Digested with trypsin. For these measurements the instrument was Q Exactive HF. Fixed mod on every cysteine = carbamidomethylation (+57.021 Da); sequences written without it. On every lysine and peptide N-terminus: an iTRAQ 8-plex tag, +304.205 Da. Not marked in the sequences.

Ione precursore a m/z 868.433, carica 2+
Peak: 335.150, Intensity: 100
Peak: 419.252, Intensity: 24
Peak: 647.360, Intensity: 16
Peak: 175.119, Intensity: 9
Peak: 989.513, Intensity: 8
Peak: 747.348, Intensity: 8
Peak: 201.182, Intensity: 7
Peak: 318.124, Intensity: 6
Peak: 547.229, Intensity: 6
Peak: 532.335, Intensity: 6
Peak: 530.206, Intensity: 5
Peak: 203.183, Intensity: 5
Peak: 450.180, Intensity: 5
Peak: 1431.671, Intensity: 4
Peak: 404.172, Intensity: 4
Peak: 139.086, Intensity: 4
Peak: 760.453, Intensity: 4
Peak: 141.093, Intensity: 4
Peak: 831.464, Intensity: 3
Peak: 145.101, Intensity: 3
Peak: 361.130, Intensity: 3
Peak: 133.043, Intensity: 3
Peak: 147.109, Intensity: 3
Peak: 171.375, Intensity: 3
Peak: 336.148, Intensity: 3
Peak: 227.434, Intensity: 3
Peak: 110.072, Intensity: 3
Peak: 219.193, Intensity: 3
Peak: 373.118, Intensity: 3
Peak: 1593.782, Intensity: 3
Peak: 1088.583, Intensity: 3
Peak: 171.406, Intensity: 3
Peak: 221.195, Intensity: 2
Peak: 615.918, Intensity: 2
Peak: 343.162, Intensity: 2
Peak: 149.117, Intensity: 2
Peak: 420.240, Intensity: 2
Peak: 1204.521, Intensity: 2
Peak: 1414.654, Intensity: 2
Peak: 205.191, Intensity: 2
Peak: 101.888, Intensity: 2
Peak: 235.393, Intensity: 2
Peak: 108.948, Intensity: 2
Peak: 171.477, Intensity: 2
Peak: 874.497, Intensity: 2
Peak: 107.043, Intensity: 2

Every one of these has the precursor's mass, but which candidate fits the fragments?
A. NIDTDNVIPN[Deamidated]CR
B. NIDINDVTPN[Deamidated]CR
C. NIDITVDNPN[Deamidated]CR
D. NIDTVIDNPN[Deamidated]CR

Candidate B.

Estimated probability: 99%
Fragment matches:
- y2, 335.150
- b1, 419.252
- b3, 647.360
- y1, 175.119
- b6, 989.513
- y6, 747.348
- y2-17, 318.124
- y4, 547.229
- b2, 532.335
- y4-17, 530.206
- y3, 450.180
- b4, 760.453
- immonium C(cam), 133.043
- int. PN[Deamidated]C, 373.118
- b7, 1088.583
- int. DIN, 343.162
- y10, 1204.521
- b5, 874.497